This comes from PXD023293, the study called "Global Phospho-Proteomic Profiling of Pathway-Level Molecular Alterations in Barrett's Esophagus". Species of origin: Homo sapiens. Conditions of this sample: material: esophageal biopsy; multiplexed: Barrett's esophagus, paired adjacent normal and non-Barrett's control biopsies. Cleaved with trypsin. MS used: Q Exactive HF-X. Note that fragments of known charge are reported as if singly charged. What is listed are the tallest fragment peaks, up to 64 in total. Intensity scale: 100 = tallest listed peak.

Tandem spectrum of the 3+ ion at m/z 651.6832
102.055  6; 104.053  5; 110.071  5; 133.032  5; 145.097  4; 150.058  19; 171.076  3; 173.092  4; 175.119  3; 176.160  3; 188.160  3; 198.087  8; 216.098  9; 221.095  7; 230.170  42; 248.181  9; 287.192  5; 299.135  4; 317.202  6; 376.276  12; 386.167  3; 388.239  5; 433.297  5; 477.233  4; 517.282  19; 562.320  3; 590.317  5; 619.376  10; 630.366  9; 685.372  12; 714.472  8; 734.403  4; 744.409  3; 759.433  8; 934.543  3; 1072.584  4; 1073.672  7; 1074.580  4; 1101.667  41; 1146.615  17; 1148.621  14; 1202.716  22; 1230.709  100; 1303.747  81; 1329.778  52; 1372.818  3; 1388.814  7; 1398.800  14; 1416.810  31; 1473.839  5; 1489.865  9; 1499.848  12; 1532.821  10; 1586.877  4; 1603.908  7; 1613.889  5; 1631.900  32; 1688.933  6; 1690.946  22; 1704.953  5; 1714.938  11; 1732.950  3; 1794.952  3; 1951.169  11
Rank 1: [+229.1629]-SAELNK[+229.1629]EVSTNTAM (99%)
Modifications: a TMT 6/10/11-plex tag on the N-terminus and a TMT 6/10/11-plex tag on K6
Calculated mass: 1952.0290 Da
Bond coverage: 13 of 13
Protein: Keratin, type I cytoskeletal 13 (KRT13, P13646)
Taxon: Homo sapiens
Specificity: one end was not made by the enzyme
Annotated peaks:
102.055	immonium E
104.053	immonium M
145.097	int TA-CO
150.058	y1
173.092	int TA
198.087	int TN-H2O
216.098	int TN
221.095	y2
230.170	intact tag
317.202	b1
388.239	b2
517.282	b3
630.366	b4
744.409	b5
759.433	b10++
1073.672	a6
1101.667	b6
1202.716	a7
1230.709	b7
1329.778	b8
1388.814	a9
1398.800	b9-H2O
1416.810	b9
1499.848	b10-H2O
1603.908	a11
1613.889	b11-H2O
1631.900	b11
1704.953	a12
1714.938	b12-H2O
1732.950	b12